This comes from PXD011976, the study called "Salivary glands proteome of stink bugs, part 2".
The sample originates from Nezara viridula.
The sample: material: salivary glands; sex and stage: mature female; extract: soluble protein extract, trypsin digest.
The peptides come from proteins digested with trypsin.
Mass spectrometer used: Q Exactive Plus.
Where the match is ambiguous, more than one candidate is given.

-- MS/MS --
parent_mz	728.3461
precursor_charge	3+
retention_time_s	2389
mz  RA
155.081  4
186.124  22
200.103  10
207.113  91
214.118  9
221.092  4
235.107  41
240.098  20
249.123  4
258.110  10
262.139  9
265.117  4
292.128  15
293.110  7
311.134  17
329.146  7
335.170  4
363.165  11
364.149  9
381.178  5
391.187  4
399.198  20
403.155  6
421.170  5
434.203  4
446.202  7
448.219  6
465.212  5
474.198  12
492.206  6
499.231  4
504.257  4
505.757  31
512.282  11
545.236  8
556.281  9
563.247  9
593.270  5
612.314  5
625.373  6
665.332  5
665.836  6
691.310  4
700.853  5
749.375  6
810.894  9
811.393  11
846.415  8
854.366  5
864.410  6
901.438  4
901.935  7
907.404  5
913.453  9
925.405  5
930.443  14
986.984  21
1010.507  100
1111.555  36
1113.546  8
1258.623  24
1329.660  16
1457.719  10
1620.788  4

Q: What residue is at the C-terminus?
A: Lysine, K.

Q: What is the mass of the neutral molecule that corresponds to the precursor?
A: Using (m/z − 1.00728) × 3, the mass is 2182.016 Da.

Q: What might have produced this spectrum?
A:
  AYEQAYGAAFTPC(cam)QLLHDK (secure)

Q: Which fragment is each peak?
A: 200.103 y3^2; 207.113 a2; 221.092 internal-YG; 235.107 b2; 240.098 internal-EQ-H2O; 249.123 internal-FT; 258.110 internal-EQ; 262.139 y2; 265.117 internal-YE-CO; 292.128 internal-AYG; 293.110 internal-YE; 311.134 internal-EQA-H2O; 329.146 internal-EQA; 363.165 internal-QAY; 364.149 b3; 399.198 y3; 421.170 internal-YEQ; 474.198 b4-H2O; 492.206 b4; 499.231 internal-PC(cam)QL; 505.757 y8^2; 512.282 y4; 545.236 b5-H2O; 556.281 y9^2; 563.247 b5; 612.314 internal-PC(cam)QLL; 665.332 y11^2; 665.836 y11^2 M+1; 700.853 y12^2; 749.375 internal-PC(cam)QLLH; 810.894 y14^2; 811.393 y14^2 M+1; 846.415 y15^2; 854.366 b8; 901.438 y16-H2O^2; 901.935 y16-NH3^2; 913.453 y7; 925.405 b9; 1010.507 y8; 1111.555 y9; 1258.623 y10; 1329.660 y11; 1457.719 y13; 1620.788 y14

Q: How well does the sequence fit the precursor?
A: Computed m/z 728.3457, giving +0.5 ppm error.